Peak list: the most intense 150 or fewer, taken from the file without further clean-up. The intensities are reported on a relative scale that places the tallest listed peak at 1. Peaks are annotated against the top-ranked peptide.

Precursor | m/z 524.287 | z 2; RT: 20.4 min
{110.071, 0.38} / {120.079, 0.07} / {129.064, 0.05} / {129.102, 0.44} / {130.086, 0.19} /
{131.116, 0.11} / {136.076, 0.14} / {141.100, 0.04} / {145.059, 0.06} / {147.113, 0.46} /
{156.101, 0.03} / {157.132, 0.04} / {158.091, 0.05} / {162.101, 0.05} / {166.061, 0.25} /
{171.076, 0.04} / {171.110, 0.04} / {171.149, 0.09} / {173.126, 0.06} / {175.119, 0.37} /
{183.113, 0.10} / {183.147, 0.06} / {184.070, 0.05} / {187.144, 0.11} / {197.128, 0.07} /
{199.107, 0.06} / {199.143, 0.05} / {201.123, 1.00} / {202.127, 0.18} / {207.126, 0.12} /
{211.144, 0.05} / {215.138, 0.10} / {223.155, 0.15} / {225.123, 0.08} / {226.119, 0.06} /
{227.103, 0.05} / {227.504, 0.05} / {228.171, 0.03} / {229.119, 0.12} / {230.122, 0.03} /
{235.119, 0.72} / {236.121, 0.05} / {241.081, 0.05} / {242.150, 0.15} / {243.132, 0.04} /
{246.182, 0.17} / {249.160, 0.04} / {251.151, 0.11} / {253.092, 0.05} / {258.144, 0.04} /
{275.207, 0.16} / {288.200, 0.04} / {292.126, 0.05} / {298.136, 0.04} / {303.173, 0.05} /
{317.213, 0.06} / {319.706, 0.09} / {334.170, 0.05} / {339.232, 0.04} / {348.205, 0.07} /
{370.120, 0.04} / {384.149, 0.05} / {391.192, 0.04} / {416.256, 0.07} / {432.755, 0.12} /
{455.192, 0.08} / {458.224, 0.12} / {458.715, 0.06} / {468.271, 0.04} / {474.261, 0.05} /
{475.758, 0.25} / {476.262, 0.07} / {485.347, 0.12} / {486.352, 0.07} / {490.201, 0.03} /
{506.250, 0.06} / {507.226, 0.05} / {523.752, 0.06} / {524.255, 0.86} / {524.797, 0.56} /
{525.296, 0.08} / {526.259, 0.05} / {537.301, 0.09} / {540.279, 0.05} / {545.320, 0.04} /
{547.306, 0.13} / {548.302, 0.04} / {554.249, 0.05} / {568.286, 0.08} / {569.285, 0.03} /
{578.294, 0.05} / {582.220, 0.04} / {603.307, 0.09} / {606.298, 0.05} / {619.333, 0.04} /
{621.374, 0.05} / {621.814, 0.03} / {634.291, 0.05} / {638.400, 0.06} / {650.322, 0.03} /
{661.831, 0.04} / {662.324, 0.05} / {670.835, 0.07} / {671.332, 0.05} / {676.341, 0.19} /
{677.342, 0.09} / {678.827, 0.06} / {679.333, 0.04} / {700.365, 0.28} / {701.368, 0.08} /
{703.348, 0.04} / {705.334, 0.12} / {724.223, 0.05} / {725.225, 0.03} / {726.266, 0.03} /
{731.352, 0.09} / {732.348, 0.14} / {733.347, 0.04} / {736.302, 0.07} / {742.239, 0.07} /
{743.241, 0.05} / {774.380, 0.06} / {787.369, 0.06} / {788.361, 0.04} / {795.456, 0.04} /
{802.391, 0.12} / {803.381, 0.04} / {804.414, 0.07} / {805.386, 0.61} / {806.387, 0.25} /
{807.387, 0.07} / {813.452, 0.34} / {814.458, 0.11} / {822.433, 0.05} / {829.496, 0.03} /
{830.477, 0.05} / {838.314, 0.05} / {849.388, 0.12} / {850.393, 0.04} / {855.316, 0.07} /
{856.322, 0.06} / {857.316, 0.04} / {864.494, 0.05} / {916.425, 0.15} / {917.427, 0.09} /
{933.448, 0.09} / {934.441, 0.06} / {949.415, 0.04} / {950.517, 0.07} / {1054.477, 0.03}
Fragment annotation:
147.11 → y1+
246.18 → y2+
317.21 → y3+
537.30 → y5+
700.37 → y6+
813.45 → y7+
950.52 → y8+
475.76 → y8++
235.12 → b2+
348.21 → b3+
568.29 → b5+
731.35 → b6+
802.39 → b7+
129.10 → y1-H2O+
130.09 → y1-NH3+
228.17 → y2-H2O+
207.13 → a2+
455.19 → int. YGYA
110.07 → imm H
136.08 → imm Y
236.12 → b2+ iso1
476.26 → y8++ iso1
569.29 → b5+ iso1
701.37 → y6+ iso1
814.46 → y7+ iso1
Best hit: PHIYGYAVK
Conf.: 0.99
Other possibilities: none in contention
Modified residues: none
Calculated monoisotopic mass: 1046.5549 Da
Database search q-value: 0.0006
Neutral mass: 1046.559 Da

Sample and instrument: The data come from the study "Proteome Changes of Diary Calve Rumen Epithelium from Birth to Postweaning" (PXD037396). Sample source (organism): Bos taurus. Sample conditions: strain: Holstein; material: rumen epithelium. The peptides result from digestion with trypsin. Precursors were fragmented using HCD; instrument: Q Exactive HF.